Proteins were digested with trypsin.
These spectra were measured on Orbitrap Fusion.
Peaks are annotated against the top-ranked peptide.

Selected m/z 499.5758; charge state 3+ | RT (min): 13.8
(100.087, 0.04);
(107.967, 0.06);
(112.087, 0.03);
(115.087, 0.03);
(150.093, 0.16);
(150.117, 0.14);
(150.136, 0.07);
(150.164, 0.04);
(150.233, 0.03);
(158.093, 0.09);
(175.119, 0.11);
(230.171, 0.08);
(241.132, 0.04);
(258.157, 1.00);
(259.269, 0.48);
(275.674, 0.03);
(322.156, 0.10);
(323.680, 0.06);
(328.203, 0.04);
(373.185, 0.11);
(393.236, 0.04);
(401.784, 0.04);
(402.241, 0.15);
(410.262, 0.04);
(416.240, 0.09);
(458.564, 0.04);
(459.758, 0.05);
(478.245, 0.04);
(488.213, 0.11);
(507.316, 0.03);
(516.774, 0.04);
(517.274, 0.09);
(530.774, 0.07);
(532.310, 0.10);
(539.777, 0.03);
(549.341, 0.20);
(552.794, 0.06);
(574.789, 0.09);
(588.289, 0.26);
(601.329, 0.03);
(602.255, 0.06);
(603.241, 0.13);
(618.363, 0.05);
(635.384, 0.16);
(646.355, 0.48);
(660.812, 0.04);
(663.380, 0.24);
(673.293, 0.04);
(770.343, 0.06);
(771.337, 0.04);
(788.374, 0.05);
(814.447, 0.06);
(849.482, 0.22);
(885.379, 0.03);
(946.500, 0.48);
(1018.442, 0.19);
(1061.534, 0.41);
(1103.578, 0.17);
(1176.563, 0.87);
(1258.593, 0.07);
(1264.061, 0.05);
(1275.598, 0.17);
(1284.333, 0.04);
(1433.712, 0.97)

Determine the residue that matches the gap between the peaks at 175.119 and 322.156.
It works out to 147.037, which fits methionine (M) with oxidation (residue mass 147.035).

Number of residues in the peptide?
It contains 10 residues.

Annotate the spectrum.
ion	m/z
y1 +R	175.12
y2 +M(ox)	322.16
b1 +(tmt)-Y	393.24
b2 +R	549.34
b3 +N	663.38
b5 2+ +PA	416.24
b7 2+ +ND	530.77
b8 2+ +D	588.29
y1-NH3	158.09
y2-CH4SO	258.16
y3-CH4SO	373.19
y4-CH4SO	488.21
y5-CH4SO	602.26
y6-CH4SO	673.29
y7-CH4SO	770.34
b2-NH3	532.31
b3-NH3	646.36
b3-NH3 2+	323.68
b5-NH3	814.45
a3	635.38
precursor-CH4SO 3+	478.25
imm R-NH3	112.09
tag ion	230.17

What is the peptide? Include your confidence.
(tmt)-YRNPANDDM(ox)R
Match probability: 0.99

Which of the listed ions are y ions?
y1 and y2.

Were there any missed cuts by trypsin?
1 in total, after R2.